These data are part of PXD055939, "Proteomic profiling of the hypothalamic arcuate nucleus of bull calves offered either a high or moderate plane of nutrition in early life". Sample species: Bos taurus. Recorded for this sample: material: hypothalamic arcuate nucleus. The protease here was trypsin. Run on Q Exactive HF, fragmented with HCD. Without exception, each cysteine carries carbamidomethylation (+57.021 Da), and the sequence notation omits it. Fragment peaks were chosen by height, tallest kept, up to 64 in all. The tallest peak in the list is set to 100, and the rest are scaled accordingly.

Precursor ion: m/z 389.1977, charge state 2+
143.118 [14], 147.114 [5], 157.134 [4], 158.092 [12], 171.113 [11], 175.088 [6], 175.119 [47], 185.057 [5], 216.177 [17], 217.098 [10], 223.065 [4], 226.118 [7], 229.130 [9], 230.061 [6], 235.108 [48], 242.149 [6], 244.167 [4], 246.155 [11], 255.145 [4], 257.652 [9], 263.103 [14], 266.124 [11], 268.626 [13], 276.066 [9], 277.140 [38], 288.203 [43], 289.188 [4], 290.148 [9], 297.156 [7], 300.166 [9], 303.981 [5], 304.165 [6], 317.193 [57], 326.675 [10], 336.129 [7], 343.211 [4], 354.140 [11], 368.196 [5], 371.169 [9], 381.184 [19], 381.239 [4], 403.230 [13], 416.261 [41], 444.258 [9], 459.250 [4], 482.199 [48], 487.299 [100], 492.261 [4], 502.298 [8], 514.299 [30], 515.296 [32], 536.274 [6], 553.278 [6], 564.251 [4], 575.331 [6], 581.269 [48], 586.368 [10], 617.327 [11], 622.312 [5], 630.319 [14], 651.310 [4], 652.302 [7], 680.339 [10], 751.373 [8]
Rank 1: FDATAPR (0.99)
Theoretical neutral mass: 776.3817 Da
Precursor mass error: -1.1 ppm
Explained intensity: 19%
Bond coverage: 5 of 6
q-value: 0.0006
From protein: Galactosylgalactosylxylosylprotein 3-beta-glucuronosyltransferase (B3GAT3, A0A3Q1LG25)
Location: 301-307
Organism: Bos taurus
Measured neutral mass: 776.381 Da
Marked peaks:
143.118 [14] = ?, 147.114 [5] = ?, 157.134 [4] = ?, 158.092 [12] = y1-NH3, 171.113 [11] = ?, 175.088 [6] = ?, 175.119 [47] = y1, 185.057 [5] = ?, 216.177 [17] = ?, 217.098 [10] = ?, 223.065 [4] = ?, 226.118 [7] = ?, 229.130 [9] = ?, 230.061 [6] = ?, 235.108 [48] = a2, 242.149 [6] = ?, 244.167 [4] = ?, 246.155 [11] = ?, 255.145 [4] = y2-NH3, 257.652 [9] = ?, 263.103 [14] = b2, 266.124 [11] = ?, 268.626 [13] = ?, 276.066 [9] = ?, 277.140 [38] = ?, 288.203 [43] = ?, 289.188 [4] = ?, 290.148 [9] = ?, 297.156 [7] = ?, 300.166 [9] = ?, 303.981 [5] = ?, 304.165 [6] = ?, 317.193 [57] = ?, 326.675 [10] = ?, 336.129 [7] = ?, 343.211 [4] = y3, 354.140 [11] = ?, 368.196 [5] = ?, 371.169 [9] = ?, 381.184 [19] = ?, 381.239 [4] = ?, 403.230 [13] = ?, 416.261 [41] = ?, 444.258 [9] = y4, 459.250 [4] = ?, 482.199 [48] = ?, 487.299 [100] = ?, 492.261 [4] = ?, 502.298 [8] = ?, 514.299 [30] = ?, 515.296 [32] = y5, 536.274 [6] = ?, 553.278 [6] = ?, 564.251 [4] = ?, 575.331 [6] = ?, 581.269 [48] = ?, 586.368 [10] = ?, 617.327 [11] = ?, 622.312 [5] = ?, 630.319 [14] = y6, 651.310 [4] = ?, 652.302 [7] = ?, 680.339 [10] = ?, 751.373 [8] = ?
Probably co-isolated: SEHQVVAVAAR (3+, m/z 389.55): y2 246.155, y3 317.193, b3 354.140, y4 416.261, b4 482.199, y5 487.299, b5 581.269, y6 586.368, b6 680.339, b7 751.373